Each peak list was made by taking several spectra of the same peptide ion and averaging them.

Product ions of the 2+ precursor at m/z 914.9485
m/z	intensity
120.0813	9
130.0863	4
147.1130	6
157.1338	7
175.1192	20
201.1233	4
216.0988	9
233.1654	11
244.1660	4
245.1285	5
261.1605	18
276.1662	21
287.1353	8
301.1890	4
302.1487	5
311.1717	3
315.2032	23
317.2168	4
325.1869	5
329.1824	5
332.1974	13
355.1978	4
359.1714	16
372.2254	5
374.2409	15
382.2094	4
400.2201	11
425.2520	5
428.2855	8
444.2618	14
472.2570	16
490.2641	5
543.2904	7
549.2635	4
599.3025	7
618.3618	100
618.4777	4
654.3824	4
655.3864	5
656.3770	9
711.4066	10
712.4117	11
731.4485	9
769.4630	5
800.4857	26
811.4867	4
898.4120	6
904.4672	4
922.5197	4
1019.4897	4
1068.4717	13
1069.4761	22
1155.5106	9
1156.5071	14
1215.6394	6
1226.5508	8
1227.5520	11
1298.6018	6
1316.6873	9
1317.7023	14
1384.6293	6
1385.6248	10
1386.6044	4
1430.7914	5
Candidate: FIALSAASPYMQGTDTR (99%)
PTMs: none | Formula: C80H125N21O26S | Theoretical neutral mass: 1827.8825 Da | Bond coverage: 9 of 16 | From protein: Putative glutamate--cysteine ligase 2 (ybdK, P77213) | Residues: 161-177 | Residues whose order the peaks leave open: F1-I2, S5-A6, P9-Q12, G13-D15
Interpreted peaks: 175.1192 = y1, 276.1662 = y2, 549.2635 = y5, 1068.4717 = y9, 1155.5106 = y10, 1226.5508 = y11, 1384.6293 = y13, 261.1605 = b2, 332.1974 = b3, 656.3770 = b7-H2O, 233.1654 = a2, 287.1353 = internal-QGT, 120.0813 = Imm-F, 1227.5520 = y11 iso1

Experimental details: Organism of origin: Escherichia coli. Ions fragmented via HCD.